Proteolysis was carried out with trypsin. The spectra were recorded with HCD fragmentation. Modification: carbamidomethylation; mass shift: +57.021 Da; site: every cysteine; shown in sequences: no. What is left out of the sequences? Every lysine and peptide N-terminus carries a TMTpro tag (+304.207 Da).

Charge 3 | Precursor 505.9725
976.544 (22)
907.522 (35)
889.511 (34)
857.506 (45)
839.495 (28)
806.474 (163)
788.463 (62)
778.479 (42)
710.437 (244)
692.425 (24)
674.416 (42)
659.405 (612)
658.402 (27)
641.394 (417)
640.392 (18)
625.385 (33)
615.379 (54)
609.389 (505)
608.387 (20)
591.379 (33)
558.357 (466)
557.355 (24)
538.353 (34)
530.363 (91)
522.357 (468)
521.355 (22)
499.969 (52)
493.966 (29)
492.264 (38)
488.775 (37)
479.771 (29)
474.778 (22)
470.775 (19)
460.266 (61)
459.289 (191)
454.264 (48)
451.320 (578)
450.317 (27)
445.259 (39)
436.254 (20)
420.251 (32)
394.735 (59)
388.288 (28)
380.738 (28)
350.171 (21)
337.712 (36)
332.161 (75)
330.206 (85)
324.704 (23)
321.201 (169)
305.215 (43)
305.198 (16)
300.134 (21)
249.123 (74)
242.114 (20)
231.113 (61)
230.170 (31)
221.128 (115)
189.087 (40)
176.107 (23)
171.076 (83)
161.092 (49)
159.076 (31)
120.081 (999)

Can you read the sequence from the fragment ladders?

The precursor at m/z 505.9725, charge 3+, has a neutral mass of 1514.896 Da.

Series: y; read from: C-terminus; start: water plus a proton (19.018):
y1 451.320: +432.302 = K(+304.21)
y2 522.357: +71.037 = A
y3 609.389: +87.032 = S
y4 710.437: +101.048 = T
y5 857.506: +147.069 = F
Remainder from the last y ion to MH+: 658.40 = a gap that this step does not resolve

b series read N-terminus first; origin at a proton (1.007):
b2 459.289: +458.282 = a gap that may be G + P, after taking off the terminal +304.21 (this step gives no order)
b3 558.357: +99.068 = V
b4 659.405: +101.048 = T
b5 806.474: +147.069 = F
b6 907.522: +101.048 = T
From the last b ion up to MH+ less water: 590.37 = a gap that this step does not resolve

Result: <458.282>VTFTSAK, incomplete where a mass is shown.

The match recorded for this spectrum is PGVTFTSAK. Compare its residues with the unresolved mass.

The gap of 458.282 is (+304.21)-PG, calculated 458.281.
Total: 1514.895 Da calculated, 1514.896 Da from the precursor.

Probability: 99%
Peaks accounted for:
120.081	Imm-F
159.076	internal SA
161.092	internal TS-CO
171.076	internal TS-H2O
189.087	internal TS
221.128	internal TF-CO
231.113	internal TF-H2O
249.123	internal TF
305.198	y3++
305.215	whole tag
332.161	internal TFT-H2O
350.171	internal TFT
420.251	y5-H2O++
451.320	y1
459.289	b2
470.775	y6-H2O++
499.969	precursor-H2O+++
522.357	y2
530.363	a3
558.357	b3
591.379	y3-H2O
609.389	y3
641.394	b4-H2O
659.405	b4
692.425	y4-H2O
710.437	y4
778.479	a5
788.463	b5-H2O
806.474	b5
839.495	y5-H2O
857.506	y5
889.511	b6-H2O
907.522	b6
976.544	b7-H2O